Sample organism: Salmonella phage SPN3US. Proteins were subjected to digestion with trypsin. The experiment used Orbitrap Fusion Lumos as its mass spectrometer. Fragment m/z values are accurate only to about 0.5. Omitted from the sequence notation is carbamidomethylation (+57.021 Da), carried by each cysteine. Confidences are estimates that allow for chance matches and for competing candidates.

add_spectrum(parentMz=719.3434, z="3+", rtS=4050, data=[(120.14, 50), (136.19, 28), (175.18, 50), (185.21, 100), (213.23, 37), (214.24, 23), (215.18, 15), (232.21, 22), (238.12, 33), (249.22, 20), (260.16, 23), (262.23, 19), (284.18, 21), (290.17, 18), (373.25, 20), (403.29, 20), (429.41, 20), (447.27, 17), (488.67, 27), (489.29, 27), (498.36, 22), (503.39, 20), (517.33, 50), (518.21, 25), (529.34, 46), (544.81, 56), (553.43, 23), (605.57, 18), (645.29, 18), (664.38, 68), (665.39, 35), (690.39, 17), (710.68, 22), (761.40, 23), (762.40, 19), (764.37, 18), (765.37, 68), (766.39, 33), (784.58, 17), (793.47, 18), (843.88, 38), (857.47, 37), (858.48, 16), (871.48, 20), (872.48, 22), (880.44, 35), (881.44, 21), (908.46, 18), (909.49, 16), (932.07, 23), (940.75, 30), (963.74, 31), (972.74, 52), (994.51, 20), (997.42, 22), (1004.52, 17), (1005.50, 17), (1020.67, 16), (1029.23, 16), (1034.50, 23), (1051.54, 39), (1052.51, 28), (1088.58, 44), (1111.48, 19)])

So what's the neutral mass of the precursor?
2155.008 Da, obtained as 3 × (m/z − 1.00728).

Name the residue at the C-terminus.
Arginine, written R.

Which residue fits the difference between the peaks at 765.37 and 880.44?
The two peaks differ by 115.07; this matches aspartate (D), residue mass 115.03.

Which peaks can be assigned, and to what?
y1+ +R at 175.18, y2+ +D at 290.17, y3+ +L at 403.29, y4+ +N at 517.33, y5+ +F at 664.38, y6+ +T at 765.37, y7+ +D at 880.44, y8+ +N at 994.51, y9+ +G at 1051.54, y16++ at 972.74, y17++ +L at 1029.23, b2+ +VL at 213.23, b4+ +ER at 498.36, b7+ +PM(ox)D at 857.47, b7++ at 429.41, b8+ +F at 1004.52, b9++ +T at 553.43, y9-NH3+ at 1034.50, a2+ at 185.21, imm(F) at 120.14, y5+ iso1 at 665.39, y6+ iso1 at 766.39, b7+ iso1 at 858.48, y7+ iso1 at 881.44, y9+ iso1 at 1052.51

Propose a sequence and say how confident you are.
#1 VLERPM(ox)DFTGNDTFNLDR (confidence 99%)